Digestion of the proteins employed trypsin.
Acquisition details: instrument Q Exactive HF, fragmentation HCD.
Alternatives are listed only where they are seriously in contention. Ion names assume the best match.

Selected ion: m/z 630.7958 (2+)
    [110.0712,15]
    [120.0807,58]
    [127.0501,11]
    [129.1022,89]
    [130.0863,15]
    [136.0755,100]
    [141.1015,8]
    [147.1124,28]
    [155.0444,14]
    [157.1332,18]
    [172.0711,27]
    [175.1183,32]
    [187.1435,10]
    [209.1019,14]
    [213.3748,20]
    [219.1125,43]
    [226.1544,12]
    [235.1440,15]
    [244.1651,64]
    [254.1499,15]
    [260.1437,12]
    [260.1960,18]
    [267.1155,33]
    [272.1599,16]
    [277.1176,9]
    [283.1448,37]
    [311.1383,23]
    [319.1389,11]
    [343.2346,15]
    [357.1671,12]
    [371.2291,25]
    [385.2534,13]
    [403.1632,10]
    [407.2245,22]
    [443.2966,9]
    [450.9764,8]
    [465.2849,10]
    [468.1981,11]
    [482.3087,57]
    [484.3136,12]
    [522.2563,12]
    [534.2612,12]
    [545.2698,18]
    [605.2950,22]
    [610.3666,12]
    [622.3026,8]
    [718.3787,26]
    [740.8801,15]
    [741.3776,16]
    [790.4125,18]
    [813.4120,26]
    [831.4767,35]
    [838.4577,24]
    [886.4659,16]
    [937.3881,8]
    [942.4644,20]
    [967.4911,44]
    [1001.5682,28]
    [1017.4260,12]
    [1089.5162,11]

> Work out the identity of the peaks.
[(147.1124, "y1 +K"), (244.1651, "y2 +P"), (407.2245, "y3 +Y"), (522.2563, "y4 +D"), (813.4120, "y6 +YK"), (942.4644, "y7 +E"), (1089.5162, "y8 +F"), (545.2698, "y8^2"), (172.0711, "b2 +GN"), (319.1389, "b3 +F"), (1017.4260, "b8"), (129.1022, "y1-H2O"), (130.0863, "y1-NH3"), (226.1544, "y2-H2O"), (155.0444, "b2-NH3"), (120.0807, "imm F"), (136.0755, "imm Y")]

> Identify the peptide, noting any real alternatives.
GNFEYKDYPK
Assignment confidence: 0.99
Probably mixed in: YMENNQPPIR [z=2] - y1 175.1183, y3 385.2534, y4 482.3087, y5 610.3666, y8 967.4911